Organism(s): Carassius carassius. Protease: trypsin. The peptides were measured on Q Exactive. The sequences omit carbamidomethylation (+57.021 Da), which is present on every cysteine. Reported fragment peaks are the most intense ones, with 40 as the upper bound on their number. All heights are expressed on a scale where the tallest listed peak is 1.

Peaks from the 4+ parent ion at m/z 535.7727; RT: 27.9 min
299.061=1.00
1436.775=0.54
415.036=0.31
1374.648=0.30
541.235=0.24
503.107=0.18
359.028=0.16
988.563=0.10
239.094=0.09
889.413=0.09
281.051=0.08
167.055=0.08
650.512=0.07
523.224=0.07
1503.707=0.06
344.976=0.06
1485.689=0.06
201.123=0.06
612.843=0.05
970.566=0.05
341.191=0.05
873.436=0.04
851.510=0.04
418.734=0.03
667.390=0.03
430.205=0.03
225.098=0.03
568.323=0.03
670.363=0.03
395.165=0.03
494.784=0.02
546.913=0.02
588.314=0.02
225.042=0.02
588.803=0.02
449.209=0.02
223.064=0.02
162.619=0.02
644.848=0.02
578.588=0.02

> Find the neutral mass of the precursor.
It comes to 2139.062 Da, via (m/z − 1.00728) × 4.

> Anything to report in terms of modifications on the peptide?
No, there is none to report.

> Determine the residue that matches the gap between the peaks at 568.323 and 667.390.
The spacing of 99.067 matches valine (V), whose residue mass is 99.068.

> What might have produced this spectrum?
HSSTQYPDVHHAIVNLHGK [confident]

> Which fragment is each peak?
b2 225.098 | y3 341.191 | b4-H2O 395.165 | y9++ 494.784 | b5-H2O 523.224 | b5 541.235 | y5 568.323 | y11++ 612.843 | y6 667.390 | y12++ 670.363 | y8 851.510 | y9 988.563 | y13 1436.775

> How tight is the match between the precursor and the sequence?
The calculated m/z is 535.7725, so the error is +0.3 ppm.

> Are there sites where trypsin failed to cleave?
None present.